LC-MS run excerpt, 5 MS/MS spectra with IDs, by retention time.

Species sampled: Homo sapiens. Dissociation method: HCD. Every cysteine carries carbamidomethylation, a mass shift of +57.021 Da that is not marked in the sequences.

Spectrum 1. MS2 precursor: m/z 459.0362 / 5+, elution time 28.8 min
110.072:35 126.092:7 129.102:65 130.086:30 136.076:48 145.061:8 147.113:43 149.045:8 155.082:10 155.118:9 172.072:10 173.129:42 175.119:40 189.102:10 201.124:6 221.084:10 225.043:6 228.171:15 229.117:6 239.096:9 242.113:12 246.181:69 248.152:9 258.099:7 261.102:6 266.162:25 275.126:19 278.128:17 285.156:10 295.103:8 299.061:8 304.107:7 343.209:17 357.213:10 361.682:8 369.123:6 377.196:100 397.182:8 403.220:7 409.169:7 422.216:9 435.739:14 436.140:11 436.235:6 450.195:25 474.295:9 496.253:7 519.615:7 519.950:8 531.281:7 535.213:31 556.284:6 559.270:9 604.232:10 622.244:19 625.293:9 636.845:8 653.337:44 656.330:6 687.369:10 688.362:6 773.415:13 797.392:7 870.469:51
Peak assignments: 246.181 is y2; 129.102 is y1-18; 870.469 is y9; 147.113 is y1; 110.072 is immonium H; 130.086 is y1-17; 228.171 is y2-18; 435.739 is y9^2; 773.415 is y8; 357.213 is y3-18; 285.156 is internal-GQV; 172.072 is internal-GGG; 474.295 is y4; 636.845 is y12^2; 397.182 is internal-PGGGQ; 403.220 is internal-HHK; 496.253 is internal-PGGGQV
Interpretation: TSKCGSLGN[Deamidated]IHHKPGGGQVEVK
Confidence in the match: 0.90
Mods: deamidation on N9 | Precursor mass error: -1.8 ppm | Protein's organism: Homo sapiens

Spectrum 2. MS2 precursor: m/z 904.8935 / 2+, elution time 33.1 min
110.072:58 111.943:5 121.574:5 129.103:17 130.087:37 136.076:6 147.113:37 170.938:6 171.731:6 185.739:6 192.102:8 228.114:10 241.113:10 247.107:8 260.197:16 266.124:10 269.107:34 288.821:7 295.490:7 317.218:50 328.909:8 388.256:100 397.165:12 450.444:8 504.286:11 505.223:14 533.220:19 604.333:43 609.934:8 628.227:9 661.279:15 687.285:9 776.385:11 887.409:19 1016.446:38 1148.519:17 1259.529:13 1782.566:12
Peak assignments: 388.256 is y4; 110.072 is immonium H; 317.218 is y3; 604.333 is y6; 1016.446 is y10-17; 147.113 is y1; 130.087 is y1-17; 269.107 is internal-MH; 887.409 is y9-18; 533.220 is b4; 129.103 is y1-18; 1148.519 is y11; 260.197 is y2; 661.279 is b5; 505.223 is a4; 1259.529 is y12-17; 397.165 is internal-MHQ; 776.385 is y8; 241.113 is internal-MH-28; 266.124 is internal-HQ; 247.107 is b2-18; 136.076 is immonium Y
Interpretation: YTMHQDQEGDTDAGLK
Confidence in the match: 0.99
Mods: none | Precursor mass error: +2.3 ppm | Protein's organism: Homo sapiens

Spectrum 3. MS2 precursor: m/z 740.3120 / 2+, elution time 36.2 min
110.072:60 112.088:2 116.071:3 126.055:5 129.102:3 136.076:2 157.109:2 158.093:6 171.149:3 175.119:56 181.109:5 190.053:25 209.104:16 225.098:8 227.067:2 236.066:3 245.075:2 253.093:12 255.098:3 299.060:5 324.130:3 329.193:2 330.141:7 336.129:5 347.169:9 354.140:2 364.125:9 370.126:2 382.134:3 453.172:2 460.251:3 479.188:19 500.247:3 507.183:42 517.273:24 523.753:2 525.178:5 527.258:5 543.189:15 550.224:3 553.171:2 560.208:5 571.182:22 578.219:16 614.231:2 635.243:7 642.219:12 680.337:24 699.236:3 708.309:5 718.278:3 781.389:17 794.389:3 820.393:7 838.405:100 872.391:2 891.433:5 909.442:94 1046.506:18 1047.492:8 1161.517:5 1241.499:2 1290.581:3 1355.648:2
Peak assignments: 838.405 is y8; 909.442 is y9; 110.072 is immonium H; 175.119 is y1; 507.183 is b4-64; 190.053 is b1; 517.273 is y5; 680.337 is y6; 571.182 is b4; 1046.506 is y10; 781.389 is y7; 209.104 is internal-HA; 578.219 is b5-64; 543.189 is a4; 253.093 is internal-DH; 642.219 is b5; 347.169 is y3; 364.125 is internal-EDH-18; 225.098 is internal-DH-28; 820.393 is y8-18; 635.243 is b6-64; 330.141 is y3-17; 158.093 is y1-17; 891.433 is y9-18; 181.109 is internal-HA-28; 708.309 is precursor-64^2; 324.130 is internal-DHA; 1290.581 is y12; 460.251 is y4; 255.098 is b2-64; 699.236 is b6; 382.134 is internal-EDH; 500.247 is y5-17; 553.171 is b4-18; 1241.499 is b12-64; 453.172 is internal-EDHA; 523.753 is y10^2; 112.088 is immonium R-17; 370.126 is b3-64; 245.075 is internal-ED; 157.109 is y1-18; 136.076 is immonium Y; 227.067 is internal-ED-18
Interpretation: [Acetyl]-M[Oxidation]EDHAGTYGLGDR
Confidence in the match: 0.99
Mods: acetylation on the N-terminus and oxidation on M1 | Precursor mass error: -0.1 ppm | Protein's organism: Homo sapiens

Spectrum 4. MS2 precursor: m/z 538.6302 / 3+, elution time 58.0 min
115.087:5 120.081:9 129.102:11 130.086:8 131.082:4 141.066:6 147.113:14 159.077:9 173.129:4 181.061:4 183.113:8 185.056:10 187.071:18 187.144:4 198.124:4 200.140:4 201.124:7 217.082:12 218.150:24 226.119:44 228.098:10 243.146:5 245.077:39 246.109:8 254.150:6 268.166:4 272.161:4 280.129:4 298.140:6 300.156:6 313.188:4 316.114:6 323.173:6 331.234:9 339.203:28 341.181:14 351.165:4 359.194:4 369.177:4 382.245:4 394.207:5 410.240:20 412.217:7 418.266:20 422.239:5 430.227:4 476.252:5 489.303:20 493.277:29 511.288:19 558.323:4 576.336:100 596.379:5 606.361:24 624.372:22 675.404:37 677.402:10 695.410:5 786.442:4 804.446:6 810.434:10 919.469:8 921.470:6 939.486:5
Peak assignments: 576.336 is y6; 226.119 is b2; 245.077 is internal-DE; 675.404 is y7; 493.277 is b5-18; 339.203 is b3; 218.150 is y2; 606.361 is b6-18; 624.372 is b6; 489.303 is y5; 418.266 is y4; 410.240 is b4; 511.288 is b5; 187.071 is internal-AD; 147.113 is y1; 217.082 is internal-DE-28; 129.102 is y1-18; 677.402 is b7-18; 810.434 is b8; 228.098 is internal-SAS-18; 331.234 is y3; 159.077 is internal-SA; 919.469 is y9; 130.086 is y1-17; 246.109 is internal-SAS; 201.124 is y2-17; 300.156 is internal-LAD; 316.114 is internal-ADE; 254.150 is internal-ASL-18; 141.066 is internal-SA-18; 921.470 is b9-18; 804.446 is y8; 596.379 is a6; 939.486 is b9; 695.410 is b7; 200.140 is y2-18; 786.442 is y8-18; 382.245 is a4; 359.194 is internal-SASL; 313.188 is internal-QLA; 558.323 is y6-18; 272.161 is internal-ASL; 198.124 is a2; 131.082 is internal-SA-28
Interpretation: PQLATLADEVSASLAK
Confidence in the match: 0.99
Mods: none | Precursor mass error: +1.0 ppm | Protein's organism: Homo sapiens

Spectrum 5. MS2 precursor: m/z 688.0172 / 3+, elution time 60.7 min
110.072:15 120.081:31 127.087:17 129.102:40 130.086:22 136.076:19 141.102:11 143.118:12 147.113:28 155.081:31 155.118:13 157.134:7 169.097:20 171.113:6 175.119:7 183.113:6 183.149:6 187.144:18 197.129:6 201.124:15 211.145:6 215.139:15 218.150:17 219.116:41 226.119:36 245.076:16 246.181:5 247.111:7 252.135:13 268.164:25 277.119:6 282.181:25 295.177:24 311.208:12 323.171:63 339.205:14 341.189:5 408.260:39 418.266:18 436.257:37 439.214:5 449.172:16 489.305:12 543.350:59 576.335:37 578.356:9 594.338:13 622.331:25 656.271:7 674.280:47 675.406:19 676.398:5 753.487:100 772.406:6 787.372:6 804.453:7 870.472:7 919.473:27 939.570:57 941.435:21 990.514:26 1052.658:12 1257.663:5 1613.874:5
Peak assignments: 674.280 is b6; 219.116 is a2; 129.102 is y1-18; 576.335 is y6; 147.113 is y1; 919.473 is y9; 990.514 is y10; 130.086 is y1-17; 941.435 is b9-18; 675.406 is y7; 418.266 is y4; 218.150 is y2; 449.172 is b4; 201.124 is y2-17; 339.205 is internal-PQL; 489.305 is y5; 247.111 is b2; 804.453 is y8; 656.271 is b6-18; 787.372 is b7; 183.113 is b2-64; 1257.663 is y13-18; 1613.874 is y16
Interpretation: M[Oxidation]VDSPQLATLADEVSASLAK
Confidence in the match: 0.99
Mods: oxidation on M1 | Precursor mass error: -0.1 ppm | Protein's organism: Homo sapiens